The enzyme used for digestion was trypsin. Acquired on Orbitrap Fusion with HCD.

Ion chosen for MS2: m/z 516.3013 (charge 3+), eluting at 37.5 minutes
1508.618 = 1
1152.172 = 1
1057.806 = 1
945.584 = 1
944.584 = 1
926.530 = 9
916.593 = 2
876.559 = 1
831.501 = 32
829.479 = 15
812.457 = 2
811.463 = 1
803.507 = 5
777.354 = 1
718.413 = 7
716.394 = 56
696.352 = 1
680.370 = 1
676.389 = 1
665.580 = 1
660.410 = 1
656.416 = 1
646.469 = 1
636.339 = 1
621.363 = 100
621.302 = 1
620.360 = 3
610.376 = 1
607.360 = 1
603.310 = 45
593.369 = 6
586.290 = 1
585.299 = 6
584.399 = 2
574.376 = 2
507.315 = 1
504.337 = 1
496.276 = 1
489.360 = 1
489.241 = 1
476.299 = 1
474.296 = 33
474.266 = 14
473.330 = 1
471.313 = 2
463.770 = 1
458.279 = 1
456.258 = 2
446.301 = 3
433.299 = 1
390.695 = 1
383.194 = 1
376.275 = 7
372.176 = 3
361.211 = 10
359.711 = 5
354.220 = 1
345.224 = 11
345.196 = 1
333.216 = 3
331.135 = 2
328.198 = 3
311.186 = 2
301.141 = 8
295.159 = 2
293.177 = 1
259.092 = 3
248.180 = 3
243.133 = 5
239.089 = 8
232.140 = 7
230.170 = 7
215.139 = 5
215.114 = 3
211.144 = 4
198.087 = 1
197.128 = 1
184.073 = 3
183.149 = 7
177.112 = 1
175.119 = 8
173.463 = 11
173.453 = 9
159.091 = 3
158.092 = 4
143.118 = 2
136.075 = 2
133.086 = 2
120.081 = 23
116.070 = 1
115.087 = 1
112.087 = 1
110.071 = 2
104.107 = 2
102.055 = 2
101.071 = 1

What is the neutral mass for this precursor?
Computed: 1545.882 Da. Method: (m/z − 1.00728) × 3.

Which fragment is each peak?
| m/z | ion |
|---|---|
| 102.055 | imm E |
| 112.087 | imm R-17 |
| 120.081 | imm F |
| 158.092 | y1-17 |
| 175.119 | y1 |
| 183.149 | PL-28 internal |
| 211.144 | PL internal |
| 215.114 | y2-17 |
| 215.139 | LE-28 internal |
| 230.170 | cleaved tag |
| 232.140 | y2 |
| 243.133 | LE internal |
| 259.092 | EE internal |
| 328.198 | y3-17 |
| 333.216 | a1 |
| 345.224 | y3 |
| 361.211 | b1 |
| 372.176 | LEE internal |
| 446.301 | a2 |
| 456.258 | y4-18 |
| 463.770 | y8^2 |
| 474.266 | y4 |
| 474.296 | b2 |
| 585.299 | y5-18 |
| 593.369 | a3 |
| 603.310 | y5 |
| 621.363 | b3 |
| 716.394 | y6 |
| 718.413 | b4 |
| 803.507 | a5 |
| 811.463 | y7-18 |
| 812.457 | y7-17 |
| 829.479 | y7 |
| 831.501 | b5 |
| 916.593 | a6 |
| 926.530 | y8 |
| 944.584 | b6 |

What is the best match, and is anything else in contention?
[TMT6plex]-MLFPLLEELGR (prob. 0.99)

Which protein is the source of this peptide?
Protein disulfide-isomerase-like protein of the testis (PDILT, Q8N807), residues 422 to 432.